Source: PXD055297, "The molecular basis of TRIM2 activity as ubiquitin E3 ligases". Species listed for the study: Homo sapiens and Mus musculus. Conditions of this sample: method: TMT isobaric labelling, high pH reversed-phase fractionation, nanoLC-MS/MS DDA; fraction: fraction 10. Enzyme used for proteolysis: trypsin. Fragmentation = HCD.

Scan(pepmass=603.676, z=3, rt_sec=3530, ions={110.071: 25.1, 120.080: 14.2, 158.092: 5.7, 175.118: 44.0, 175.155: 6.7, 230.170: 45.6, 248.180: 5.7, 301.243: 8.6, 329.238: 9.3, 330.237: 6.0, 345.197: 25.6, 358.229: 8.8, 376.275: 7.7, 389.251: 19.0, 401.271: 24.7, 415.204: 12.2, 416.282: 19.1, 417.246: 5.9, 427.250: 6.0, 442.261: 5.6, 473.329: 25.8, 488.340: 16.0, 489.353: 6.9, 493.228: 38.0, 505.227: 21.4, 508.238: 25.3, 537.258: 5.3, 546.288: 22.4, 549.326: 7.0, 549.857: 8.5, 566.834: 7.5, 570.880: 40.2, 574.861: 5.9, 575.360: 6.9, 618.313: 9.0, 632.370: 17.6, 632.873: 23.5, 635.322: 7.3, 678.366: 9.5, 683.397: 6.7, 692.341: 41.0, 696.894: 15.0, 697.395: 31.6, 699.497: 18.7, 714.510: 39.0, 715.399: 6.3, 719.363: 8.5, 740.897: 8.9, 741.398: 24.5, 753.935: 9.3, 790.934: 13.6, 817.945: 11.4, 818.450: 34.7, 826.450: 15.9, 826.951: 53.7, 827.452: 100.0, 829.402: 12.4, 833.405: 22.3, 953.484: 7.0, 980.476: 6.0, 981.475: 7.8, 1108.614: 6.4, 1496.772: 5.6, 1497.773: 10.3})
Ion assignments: y1-NH3 (158.092); y1 (175.118); whole tag (230.170); a1 (301.243); b1 (329.238); y3 (417.246); y4 (546.288); b3 (549.326); b6++ (574.861); b6++ iso1 (575.360); b7++ (632.370); b7++ iso1 (632.873); b4 (678.366); b8++ (696.894); y10++ (740.897); b10++ (817.945)
Candidate: [+229.1629]-VGYELK[+229.1629]DEIER, probability 99%
Modified residues: a TMT 6/10/11-plex tag on the N-terminus and a TMT 6/10/11-plex tag on K6
Molecular formula: C75[13C]8H135N17[15N]2O25
Calculated mass: 1808.0086 Da
Explained intensity: 22%
Bond coverage: 7 of 10
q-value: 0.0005